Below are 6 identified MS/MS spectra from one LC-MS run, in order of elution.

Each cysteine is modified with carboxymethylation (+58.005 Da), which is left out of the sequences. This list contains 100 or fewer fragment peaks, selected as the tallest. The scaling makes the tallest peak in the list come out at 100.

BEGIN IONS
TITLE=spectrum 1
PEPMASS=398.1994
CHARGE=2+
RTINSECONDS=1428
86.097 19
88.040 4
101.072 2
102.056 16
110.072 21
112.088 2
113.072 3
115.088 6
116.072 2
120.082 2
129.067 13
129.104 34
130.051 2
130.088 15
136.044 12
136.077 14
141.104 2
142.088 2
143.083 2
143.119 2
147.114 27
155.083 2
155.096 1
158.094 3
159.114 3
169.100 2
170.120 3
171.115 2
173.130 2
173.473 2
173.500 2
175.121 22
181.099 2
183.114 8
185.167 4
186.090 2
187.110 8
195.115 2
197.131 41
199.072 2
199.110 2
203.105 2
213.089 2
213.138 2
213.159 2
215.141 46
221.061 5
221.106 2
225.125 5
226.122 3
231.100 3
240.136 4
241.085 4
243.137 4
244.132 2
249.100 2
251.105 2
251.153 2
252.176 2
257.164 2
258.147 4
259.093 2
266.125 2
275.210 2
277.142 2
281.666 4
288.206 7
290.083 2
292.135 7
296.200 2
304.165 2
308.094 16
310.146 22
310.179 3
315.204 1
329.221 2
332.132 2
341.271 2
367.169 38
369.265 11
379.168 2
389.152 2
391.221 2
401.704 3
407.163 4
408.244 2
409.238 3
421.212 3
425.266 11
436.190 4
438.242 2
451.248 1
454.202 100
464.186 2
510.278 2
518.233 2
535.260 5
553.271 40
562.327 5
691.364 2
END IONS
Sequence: EIVSGM[Dioxidation]K
Confidence: probable
Alternative assignments: n/a
Mass error: -0.2 ppm | Backbone bonds with an ion: 5 of 6 | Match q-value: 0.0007 | Measured neutral mass: 794.384 Da | Order taken from the database: E1-I2
Fragment assignments: 86.097 imm L/I; 102.056 a1; 129.104 y1-H2O; 130.088 y1-NH3; 147.114 y1; 159.114 int(VS-CO); 169.100 int(VS-H2O); 187.110 int(VS); 215.141 a2; 221.061 int(GM[Dioxidation]); 225.125 b2-H2O; 226.122 int(VSG-H2O); 243.137 b2; 244.132 int(VSG); 277.142 y5^2; 290.083 int(SGM[Dioxidation]-H2O); 292.135 y2-H2O; 308.094 int(SGM[Dioxidation]); 310.146 y2; 367.169 y3; 407.163 int(VSGM[Dioxidation]); 436.190 y4-H2O; 454.202 y4; 535.260 y5-H2O; 553.271 y5

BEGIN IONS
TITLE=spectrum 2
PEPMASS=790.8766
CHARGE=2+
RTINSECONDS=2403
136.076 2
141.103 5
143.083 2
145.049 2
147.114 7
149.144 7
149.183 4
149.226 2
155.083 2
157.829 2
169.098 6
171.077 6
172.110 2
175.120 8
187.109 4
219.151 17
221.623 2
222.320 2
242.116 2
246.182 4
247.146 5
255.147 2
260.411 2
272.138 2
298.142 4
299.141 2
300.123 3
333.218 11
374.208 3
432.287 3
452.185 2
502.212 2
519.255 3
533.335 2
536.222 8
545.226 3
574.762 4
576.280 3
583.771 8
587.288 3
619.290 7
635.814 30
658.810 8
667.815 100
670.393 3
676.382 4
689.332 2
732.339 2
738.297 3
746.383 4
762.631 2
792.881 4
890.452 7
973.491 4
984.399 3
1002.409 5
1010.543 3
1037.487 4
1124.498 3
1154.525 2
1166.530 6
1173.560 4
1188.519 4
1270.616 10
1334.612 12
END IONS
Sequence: FVPAEM[Oxidation]GM[Dioxidation]HTVSVK
Confidence: probable
Alternative assignments: n/a
Mass error: +0.8 ppm | Backbone bonds with an ion: 11 of 13 | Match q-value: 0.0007 | Measured neutral mass: 1579.739 Da | Order taken from the database: F1-V2, G7-M8
Fragment assignments: 141.103 int(PA-CO); 147.114 y1; 169.098 int(PA); 187.109 int(VS); 219.151 a2; 246.182 y2; 247.146 b2; 298.142 int(PAE); 333.218 y3; 432.287 y4; 519.255 y9^2; 533.335 y5; 574.762 y10-H2O^2; 583.771 y10^2; 587.288 y11-CH4SO^2; 619.290 y11^2; 635.814 y12-CH4SO^2; 658.810 y12-H2O^2; 667.815 y12^2; 670.393 y6; 890.452 y8; 973.491 y9-CH4SO; 1037.487 y9; 1166.530 y10; 1270.616 y12-CH4SO; 1334.612 y12

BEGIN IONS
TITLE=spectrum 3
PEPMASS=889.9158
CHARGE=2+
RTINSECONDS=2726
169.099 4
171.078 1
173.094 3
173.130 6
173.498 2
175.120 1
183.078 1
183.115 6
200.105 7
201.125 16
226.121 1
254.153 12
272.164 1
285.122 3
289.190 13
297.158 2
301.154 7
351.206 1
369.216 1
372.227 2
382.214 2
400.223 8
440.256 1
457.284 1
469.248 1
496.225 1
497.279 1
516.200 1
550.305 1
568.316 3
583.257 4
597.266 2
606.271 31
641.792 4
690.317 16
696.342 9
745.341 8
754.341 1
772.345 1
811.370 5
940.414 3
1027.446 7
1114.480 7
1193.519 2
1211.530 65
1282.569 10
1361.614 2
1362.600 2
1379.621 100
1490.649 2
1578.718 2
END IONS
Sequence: VTAQPAPSSEDLSM[Dioxidation]ASR
Confidence: probable
Alternative assignments: n/a
Mass error: +1.0 ppm | Backbone bonds with an ion: 13 of 16 | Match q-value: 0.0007 | Measured neutral mass: 1777.817 Da | Order taken from the database: V1-T2, M14-S16
Fragment assignments: 169.099 int(PA); 173.094 int(TA); 173.130 a2; 175.120 y1; 183.115 b2-H2O; 200.105 int(AQ); 201.125 b2; 226.121 int(QP); 254.153 b3-H2O; 272.164 b3; 297.158 int(AQP); 301.154 int(TAQ); 372.227 a4; 382.214 b4-H2O; 400.223 b4; 496.225 y4; 497.279 b5; 516.200 int(PSSED); 550.305 b6-H2O; 568.316 b6; 583.257 y5; 597.266 y11-H2O^2; 606.271 y11^2; 641.792 y12^2; 690.317 y13^2; 696.342 y6; 745.341 y14-H2O^2; 754.341 y14^2; 811.370 y7; 940.414 y8; 1027.446 y9; 1114.480 y10; 1193.519 y11-H2O; 1211.530 y11; 1282.569 y12; 1361.614 y13-H2O; 1362.600 y13-NH3; 1379.621 y13; 1490.649 y14-NH3; 1578.718 y15

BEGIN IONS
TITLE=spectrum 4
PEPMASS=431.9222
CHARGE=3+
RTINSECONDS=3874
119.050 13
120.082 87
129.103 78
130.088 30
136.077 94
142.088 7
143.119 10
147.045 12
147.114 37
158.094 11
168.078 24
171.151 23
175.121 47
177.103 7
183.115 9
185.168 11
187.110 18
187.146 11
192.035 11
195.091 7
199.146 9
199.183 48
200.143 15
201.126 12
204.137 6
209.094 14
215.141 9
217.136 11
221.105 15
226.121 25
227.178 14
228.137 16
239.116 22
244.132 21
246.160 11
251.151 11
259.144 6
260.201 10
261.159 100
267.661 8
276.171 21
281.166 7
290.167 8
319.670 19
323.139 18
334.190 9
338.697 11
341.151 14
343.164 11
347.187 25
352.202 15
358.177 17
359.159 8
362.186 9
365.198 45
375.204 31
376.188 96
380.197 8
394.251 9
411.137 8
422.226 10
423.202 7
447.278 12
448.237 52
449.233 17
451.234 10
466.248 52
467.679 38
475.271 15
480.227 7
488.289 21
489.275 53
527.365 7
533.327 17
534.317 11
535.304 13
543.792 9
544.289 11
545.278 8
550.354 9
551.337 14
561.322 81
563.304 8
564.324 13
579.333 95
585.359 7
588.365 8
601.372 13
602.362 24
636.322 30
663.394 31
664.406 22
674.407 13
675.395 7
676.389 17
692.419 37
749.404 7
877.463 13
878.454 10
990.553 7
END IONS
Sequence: NLHTLILIN[Deamidated]NK
Confidence: probable
Alternative assignments: n/a
Mass error: -0.4 ppm | Backbone bonds with an ion: 9 of 10 | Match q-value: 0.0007 | Measured neutral mass: 1292.745 Da | Order taken from the database: N1-L2
Fragment assignments: 129.103 y1-H2O; 130.088 y1-NH3; 147.114 y1; 200.143 a2; 228.137 b2; 244.132 y2-NH3; 261.159 y2; 281.166 b5-H2O^2; 290.167 b5^2; 334.190 int(LHT-H2O); 343.164 int(IN[Deamidated]N); 347.187 b3-H2O; 352.202 int(LHT); 358.177 y3-H2O; 359.159 y3-NH3; 365.198 b3; 376.188 y3; 394.251 b7-H2O^2; 448.237 b4-H2O; 466.248 b4; 489.275 y4; 551.337 a5; 561.322 b5-H2O; 579.333 b5; 602.362 y5; 674.407 b6-H2O; 675.395 b6-NH3; 692.419 b6

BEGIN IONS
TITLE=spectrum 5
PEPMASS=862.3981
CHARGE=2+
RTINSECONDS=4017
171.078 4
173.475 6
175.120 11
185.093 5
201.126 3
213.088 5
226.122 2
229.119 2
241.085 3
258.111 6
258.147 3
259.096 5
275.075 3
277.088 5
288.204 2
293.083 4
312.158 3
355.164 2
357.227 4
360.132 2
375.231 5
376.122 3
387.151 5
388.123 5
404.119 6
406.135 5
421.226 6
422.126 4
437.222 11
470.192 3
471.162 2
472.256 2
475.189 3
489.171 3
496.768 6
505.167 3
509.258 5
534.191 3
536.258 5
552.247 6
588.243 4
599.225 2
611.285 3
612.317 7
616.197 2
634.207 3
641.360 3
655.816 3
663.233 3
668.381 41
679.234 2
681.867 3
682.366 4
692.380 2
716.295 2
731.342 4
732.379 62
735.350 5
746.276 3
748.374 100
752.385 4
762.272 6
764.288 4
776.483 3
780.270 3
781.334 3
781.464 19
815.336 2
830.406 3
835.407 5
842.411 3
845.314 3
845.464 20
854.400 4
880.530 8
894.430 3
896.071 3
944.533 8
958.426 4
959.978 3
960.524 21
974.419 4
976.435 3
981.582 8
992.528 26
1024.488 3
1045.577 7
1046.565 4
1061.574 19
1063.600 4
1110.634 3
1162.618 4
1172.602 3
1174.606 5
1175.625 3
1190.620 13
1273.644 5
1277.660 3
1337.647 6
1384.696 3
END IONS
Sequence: GAEEM[Oxidation]ETVIPVDVM[Dioxidation]R
Confidence: probable
Alternative assignments: n/a
Mass error: +0.7 ppm | Backbone bonds with an ion: 9 of 14 | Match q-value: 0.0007 | Species: Sus scrofa | Measured neutral mass: 1722.782 Da | Order taken from the database: G1-E3, V8-I9, P10-V11, V13-M14
Fragment assignments: 175.120 y1; 258.111 b3; 312.158 int(PVD); 387.151 b4; 437.222 y3; 470.192 b5-CH4SO; 472.256 y8-NH3^2; 534.191 b5; 552.247 y4; 663.233 b6; 731.342 y6-NH3; 746.276 b7-H2O; 748.374 y6; 764.288 b7; 830.406 parent-CH4SO^2; 958.426 b9-H2O; 960.524 y8; 976.435 b9; 1061.574 y9; 1172.602 y10-H2O; 1190.620 y10; 1337.647 y11

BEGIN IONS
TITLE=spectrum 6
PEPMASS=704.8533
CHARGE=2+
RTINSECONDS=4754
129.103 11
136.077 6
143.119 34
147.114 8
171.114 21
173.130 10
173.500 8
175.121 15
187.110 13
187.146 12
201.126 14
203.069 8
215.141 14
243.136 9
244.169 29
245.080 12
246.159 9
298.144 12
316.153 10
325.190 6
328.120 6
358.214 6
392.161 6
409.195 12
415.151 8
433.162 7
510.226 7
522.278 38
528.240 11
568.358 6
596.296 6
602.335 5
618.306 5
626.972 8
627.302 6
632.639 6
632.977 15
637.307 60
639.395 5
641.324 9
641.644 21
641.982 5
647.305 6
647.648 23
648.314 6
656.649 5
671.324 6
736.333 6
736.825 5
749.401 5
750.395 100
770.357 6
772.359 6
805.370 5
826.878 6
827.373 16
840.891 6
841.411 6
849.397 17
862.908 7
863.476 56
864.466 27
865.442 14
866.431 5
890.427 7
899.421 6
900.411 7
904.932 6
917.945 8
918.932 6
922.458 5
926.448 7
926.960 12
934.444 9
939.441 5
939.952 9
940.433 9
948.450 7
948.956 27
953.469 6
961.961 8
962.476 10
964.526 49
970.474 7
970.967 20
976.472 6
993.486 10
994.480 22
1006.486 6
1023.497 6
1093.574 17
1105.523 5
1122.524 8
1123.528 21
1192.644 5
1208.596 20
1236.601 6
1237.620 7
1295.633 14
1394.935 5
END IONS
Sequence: LSDETLLDIM[Dioxidation]AR
Confidence: probable
Alternative assignments: n/a
Mass error: +0.4 ppm | Backbone bonds with an ion: 11 of 11 | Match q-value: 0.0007 | Measured neutral mass: 1407.692 Da | Order taken from the database: none
Fragment assignments: 173.130 a2; 175.121 y1; 201.126 b2; 246.159 y2; 298.144 b3-H2O; 316.153 b3; 392.161 y3-NH3; 409.195 y3; 433.162 int(SDET); 522.278 y4; 528.240 b5-H2O; 596.296 y10-NH3^2; 637.307 y5; 641.324 b6-H2O; 648.314 y11^2; 750.395 y6; 863.476 y7; 964.526 y8; 1093.574 y9; 1208.596 y10; 1295.633 y11

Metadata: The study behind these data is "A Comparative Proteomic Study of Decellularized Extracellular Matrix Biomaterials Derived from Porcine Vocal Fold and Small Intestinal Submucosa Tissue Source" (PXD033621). organism=Sus scrofa. Vocal fold dECM made by NaCl lysis, nuclease and isopropanol washes, then cryomilling. Lysates run as a single stacking gel band, reduced with DTT, alkylated with iodoacetic acid, trypsin digested. Nano-LC C18 3 h gradient, Orbitrap Fusion, HCD top speed. Experimental condition: material: small intestinal submucosa; treatment: decellularized (commercial). The proteins had been digested by trypsin. Spectrometer: Orbitrap Fusion.